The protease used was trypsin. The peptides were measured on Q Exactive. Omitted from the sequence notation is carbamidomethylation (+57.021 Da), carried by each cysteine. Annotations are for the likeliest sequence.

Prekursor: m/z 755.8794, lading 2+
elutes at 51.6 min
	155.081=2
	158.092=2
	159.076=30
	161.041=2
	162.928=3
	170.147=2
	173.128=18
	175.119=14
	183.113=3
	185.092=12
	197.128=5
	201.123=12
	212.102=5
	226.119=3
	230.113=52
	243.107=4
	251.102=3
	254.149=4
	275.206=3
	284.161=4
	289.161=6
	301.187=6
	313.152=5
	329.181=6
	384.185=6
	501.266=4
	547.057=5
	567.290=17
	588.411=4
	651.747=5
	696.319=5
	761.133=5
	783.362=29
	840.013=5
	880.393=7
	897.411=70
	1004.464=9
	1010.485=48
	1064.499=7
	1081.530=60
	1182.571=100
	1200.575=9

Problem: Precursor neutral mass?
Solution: The neutral mass is 1509.744 Da, from (m/z − 1.00728) × 2.

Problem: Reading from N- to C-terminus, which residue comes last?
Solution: Arginine (R).

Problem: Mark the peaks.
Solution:
y1-NH3: 158.092
b2: 159.076
int. VT-CO: 173.128
y1: 175.119
int. VT-H2O: 183.113
int. VT: 201.123
b3-H2O: 212.102
b3: 230.113
a4: 301.187
b4: 329.181
b6: 501.266
y5: 567.290
y7: 783.362
y8: 897.411
y9: 1010.485
y10-NH3: 1064.499
y10: 1081.530
y11: 1182.571

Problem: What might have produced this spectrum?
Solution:
- SAAVTALNSESSFAR	confident

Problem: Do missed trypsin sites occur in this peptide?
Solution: The peptide contains none.